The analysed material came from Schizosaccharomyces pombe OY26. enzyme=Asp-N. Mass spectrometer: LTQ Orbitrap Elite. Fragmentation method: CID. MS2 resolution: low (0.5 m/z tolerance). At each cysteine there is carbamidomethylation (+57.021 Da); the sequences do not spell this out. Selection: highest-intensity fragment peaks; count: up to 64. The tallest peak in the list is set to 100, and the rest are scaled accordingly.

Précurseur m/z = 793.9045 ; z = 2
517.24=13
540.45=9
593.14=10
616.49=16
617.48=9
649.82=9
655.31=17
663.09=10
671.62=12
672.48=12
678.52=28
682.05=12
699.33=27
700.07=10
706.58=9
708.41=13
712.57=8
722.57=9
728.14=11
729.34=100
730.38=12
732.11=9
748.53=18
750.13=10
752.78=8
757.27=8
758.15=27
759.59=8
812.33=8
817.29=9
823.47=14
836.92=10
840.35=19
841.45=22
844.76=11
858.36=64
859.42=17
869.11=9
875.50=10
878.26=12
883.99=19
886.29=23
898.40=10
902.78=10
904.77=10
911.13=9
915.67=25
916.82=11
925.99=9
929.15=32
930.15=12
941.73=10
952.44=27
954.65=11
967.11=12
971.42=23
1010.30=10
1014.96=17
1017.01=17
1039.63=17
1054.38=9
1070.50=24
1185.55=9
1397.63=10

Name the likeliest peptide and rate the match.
{"DQNSQVSVIVDLVGN": "firm"}

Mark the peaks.
517.24 is y5; 655.31 is b6-NH3; 729.34 is y7; 730.38 is y7 13C; 840.35 is b8-H2O; 858.36 is b8; 859.42 is b8 13C; 971.42 is b9; 1070.50 is b10; 1185.55 is b11; 1397.63 is b13

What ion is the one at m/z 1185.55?
m/z 1185.55 is identified as b11, representing the first 11 residues (DQNSQVSVIVD), charge 1+.

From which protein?
Superoxide dismutase [Cu-Zn] (sod1, P28758), residues 24 to 38.

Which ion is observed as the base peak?
m/z 729.34: y7, the last 7 residues (IVDLVGN), charge 1+.